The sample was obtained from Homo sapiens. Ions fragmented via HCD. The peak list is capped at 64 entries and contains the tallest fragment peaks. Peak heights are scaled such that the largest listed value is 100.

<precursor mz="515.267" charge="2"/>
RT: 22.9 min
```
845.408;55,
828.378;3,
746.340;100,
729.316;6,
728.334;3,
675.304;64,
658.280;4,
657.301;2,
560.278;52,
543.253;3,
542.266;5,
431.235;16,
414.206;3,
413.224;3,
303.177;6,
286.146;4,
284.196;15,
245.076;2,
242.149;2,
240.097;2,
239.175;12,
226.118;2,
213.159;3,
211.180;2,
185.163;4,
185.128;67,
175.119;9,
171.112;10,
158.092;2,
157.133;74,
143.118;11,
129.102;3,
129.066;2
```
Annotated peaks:
VA-CO internal 143.12
a2 157.13
y1-NH3 158.09
VA internal 171.11
y1 175.12
b2 185.13
LV-CO internal 185.16
LV internal 213.16
DE internal 245.08
b3 284.20
y2 303.18
y3-H2O 413.22
y3-NH3 414.21
y3 431.24
y4-H2O 542.27
y4-NH3 543.25
y4 560.28
y5-NH3 658.28
y5 675.30
y6-H2O 728.33
y6-NH3 729.32
y6 746.34
y7-NH3 828.38
y7 845.41
Peptide: ALVADEQQR [high, 99%]
Molecular formula: C42H72N14O16; Monoisotopic mass: 1028.5251 Da; Intensity explained: 94%; Bond coverage: 7 of 8; Protein match: AT-rich interactive domain-containing protein 3A (ARID3A, Q99856)